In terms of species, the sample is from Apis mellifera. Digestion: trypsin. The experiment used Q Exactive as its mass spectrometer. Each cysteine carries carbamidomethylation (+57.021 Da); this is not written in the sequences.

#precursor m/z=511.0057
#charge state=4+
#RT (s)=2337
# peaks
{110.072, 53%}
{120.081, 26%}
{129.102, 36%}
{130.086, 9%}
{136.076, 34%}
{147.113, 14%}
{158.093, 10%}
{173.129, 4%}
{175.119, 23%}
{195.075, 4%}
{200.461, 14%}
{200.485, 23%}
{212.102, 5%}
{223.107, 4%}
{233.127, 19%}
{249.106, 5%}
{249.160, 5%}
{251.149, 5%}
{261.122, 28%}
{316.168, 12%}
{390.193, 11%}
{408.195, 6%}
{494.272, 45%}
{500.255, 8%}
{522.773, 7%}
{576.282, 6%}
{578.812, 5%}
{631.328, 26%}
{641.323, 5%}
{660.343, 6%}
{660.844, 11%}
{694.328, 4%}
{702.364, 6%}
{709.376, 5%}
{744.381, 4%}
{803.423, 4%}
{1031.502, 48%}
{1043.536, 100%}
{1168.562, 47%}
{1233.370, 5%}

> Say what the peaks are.
175.119 y1, 494.272 y4, 631.328 y5, 316.168 y5++, 702.364 y6, 803.423 y7, 1031.502 y10, 1168.562 y11, 390.193 y11+++, 641.323 y12++, 212.102 b2, 158.093 y1-NH3, 576.282 y11-NH3++, 195.075 b2-NH3, 251.149 internal LH, 110.072 immonium H, 136.076 immonium Y

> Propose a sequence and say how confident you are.
NPNASYILHGGNTAHGVYR, 99%

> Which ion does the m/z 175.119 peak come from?
Assignment for m/z 175.119: y1, i.e. the last residue (R), charge 1+.